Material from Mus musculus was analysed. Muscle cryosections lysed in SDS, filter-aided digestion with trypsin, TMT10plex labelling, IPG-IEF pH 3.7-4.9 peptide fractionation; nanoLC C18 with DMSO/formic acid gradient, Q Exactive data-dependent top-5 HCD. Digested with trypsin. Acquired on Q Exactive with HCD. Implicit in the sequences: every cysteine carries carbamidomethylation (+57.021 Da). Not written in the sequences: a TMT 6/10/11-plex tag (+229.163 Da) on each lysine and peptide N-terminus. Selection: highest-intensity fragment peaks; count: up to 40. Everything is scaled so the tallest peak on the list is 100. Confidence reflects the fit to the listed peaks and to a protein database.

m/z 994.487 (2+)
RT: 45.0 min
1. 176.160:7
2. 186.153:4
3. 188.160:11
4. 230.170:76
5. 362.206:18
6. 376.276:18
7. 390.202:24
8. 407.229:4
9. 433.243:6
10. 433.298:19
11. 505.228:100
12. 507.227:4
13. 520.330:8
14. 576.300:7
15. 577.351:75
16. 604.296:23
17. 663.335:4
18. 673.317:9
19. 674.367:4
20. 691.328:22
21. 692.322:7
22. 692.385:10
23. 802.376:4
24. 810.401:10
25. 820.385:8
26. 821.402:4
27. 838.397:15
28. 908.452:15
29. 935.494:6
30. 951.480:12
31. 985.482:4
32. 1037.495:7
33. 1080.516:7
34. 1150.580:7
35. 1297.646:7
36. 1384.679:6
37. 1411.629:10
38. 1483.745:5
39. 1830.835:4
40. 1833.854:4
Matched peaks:
230.170,cleaved tag
362.206,a1
376.276,y1
390.202,b1
433.298,y2
505.228,b2
520.330,y3
576.300,a3
577.351,y4
604.296,b3
663.335,a4
673.317,b4-H2O
674.367,y5-H2O
691.328,b4
692.385,y5
810.401,a5
820.385,b5-H2O
838.397,b5
908.452,y7
951.480,b6
985.482,parent-H2O++
1037.495,y8
1080.516,b7
1150.580,y9
1297.646,y10
1384.679,y11
1411.629,b10
1483.745,y12
Call: CDVSFLESEDGSGK 99%
Mods: only the fixed ones; Bonds covered: 12 of 13; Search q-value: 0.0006